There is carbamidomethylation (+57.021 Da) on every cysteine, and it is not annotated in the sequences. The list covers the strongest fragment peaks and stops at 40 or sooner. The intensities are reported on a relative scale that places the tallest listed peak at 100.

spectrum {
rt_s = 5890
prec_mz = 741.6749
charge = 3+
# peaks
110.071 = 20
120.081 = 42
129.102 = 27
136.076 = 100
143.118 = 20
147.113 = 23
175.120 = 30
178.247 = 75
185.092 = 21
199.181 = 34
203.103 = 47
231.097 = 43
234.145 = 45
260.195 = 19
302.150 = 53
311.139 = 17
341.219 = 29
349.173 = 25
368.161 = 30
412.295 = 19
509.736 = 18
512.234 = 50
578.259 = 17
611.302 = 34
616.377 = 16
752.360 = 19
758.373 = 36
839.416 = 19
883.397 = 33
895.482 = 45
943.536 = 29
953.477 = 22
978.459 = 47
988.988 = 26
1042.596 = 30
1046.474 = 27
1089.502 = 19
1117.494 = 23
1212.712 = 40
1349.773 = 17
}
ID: IIGDHTDMYAQGYFVYDSK
Conf.: confident
Modifications: none
Chemical formula: C101H143N23O32S
Calculated mass: 2221.9990 Da
Error: +1.7 ppm
Matched intensity: 51%
Bonds covered: 11 of 18
Order not shown by the fragments: I1-D7, G12-Y13
Peaks accounted for: y1 +K 147.113, y2 +S 234.145, y3 +D 349.173, y4 +Y 512.234, y5 +V 611.302, y6 +F 758.373, y8 +GY 978.459, b7 752.360, b8 +M 883.397, b9 +Y 1046.474, b10 +A 1117.494, y1-18 129.102, y9-17 1089.502, a2 199.181, internal-YF 311.139, internal-GYF 368.161, immonium H 110.071, immonium F 120.081, immonium Y 136.076
Further peaks fit a co-eluting peptide: TETTPDDIHGIVQAQGVLTAR [z=3] - y1 175.120, b2 231.097, y6 616.377, y9 943.536, y10 1042.596, y12 1212.712, y13 1349.773

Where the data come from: The analysed material came from Moorella thermoacetica ATCC 39073. Sample conditions: strain: ATCC 39073. Enzyme: trypsin. Acquisition: HCD on Orbitrap Fusion Lumos.